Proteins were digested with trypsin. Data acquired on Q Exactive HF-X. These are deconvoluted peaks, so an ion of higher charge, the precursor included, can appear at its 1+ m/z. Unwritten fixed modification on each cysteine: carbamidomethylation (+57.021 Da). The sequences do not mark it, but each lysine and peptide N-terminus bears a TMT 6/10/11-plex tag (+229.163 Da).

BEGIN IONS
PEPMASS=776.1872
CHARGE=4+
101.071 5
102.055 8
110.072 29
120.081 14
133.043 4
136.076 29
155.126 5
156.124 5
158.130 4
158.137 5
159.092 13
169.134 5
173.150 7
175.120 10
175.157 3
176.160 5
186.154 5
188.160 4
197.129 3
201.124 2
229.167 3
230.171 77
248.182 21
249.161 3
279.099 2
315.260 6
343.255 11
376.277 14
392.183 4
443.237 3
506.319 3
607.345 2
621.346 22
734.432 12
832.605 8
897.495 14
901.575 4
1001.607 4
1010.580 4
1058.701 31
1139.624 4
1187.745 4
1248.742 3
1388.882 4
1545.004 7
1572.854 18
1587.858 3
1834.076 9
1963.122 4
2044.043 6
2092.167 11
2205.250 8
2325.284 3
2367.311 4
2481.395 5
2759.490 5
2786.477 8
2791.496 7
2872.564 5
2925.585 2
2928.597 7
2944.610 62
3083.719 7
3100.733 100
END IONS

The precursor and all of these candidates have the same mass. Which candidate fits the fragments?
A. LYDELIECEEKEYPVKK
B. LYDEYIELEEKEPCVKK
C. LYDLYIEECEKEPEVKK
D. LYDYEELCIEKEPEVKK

C - LYDLYIEECEKEPEVKK. Number of matched b and y ions: 7 for A, 8 for B, 19 for C and 11 for D.

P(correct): 99%
Identified fragments:
  376.277 y1
  832.605 y3
  1058.701 y5
  1187.745 y6
  1545.004 y7
  1834.076 y9
  1963.122 y10
  2092.167 y11
  2205.250 y12
  2481.395 y14
  2759.490 y16
  343.255 b1
  506.319 b2
  621.346 b3
  734.432 b4
  897.495 b5
  1010.580 b6
  1139.624 b7
  2044.043 b12
  315.260 a1
  392.183 internal-YDL
  102.055 E immonium
  133.043 C(cam) immonium
  136.076 Y immonium
  230.171 cleaved tag